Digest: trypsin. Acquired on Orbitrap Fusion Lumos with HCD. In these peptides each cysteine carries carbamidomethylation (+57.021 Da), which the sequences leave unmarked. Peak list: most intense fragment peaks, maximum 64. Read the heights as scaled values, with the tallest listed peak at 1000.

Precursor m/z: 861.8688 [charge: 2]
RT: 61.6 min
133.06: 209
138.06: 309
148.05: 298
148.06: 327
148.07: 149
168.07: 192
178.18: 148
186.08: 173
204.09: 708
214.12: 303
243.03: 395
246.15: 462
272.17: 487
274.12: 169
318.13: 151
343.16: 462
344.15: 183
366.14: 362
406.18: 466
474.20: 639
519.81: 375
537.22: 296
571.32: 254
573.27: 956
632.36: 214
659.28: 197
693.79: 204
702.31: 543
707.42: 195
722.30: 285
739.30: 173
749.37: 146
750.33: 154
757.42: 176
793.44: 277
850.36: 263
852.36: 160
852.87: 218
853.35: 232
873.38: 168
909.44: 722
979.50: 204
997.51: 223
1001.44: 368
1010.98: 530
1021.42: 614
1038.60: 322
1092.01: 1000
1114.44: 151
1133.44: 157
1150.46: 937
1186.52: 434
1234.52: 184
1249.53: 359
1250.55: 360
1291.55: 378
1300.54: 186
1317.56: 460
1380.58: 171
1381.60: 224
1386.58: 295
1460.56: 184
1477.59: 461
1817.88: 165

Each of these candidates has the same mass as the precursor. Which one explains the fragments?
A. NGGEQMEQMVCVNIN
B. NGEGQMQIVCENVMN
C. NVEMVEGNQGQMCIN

Result: C, NVEMVEGNQGQMCIN.

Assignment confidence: 99%
Fragment matches: y1 133.06, b2 214.12, y2 246.15, int CI 274.12, b3 343.16, y3 406.18, b4 474.20, y4 537.22, b5 573.27, b6 702.31, y6 722.30, y7 850.36, p-NH3^2 853.35, b8 873.38, b9 1001.44, y9 1021.42, y10-NH3 1133.44, y10 1150.46, b11 1186.52, y11 1249.53, b12-NH3 1300.54, b12 1317.56, y12 1380.58, b13-NH3 1460.56, b13 1477.59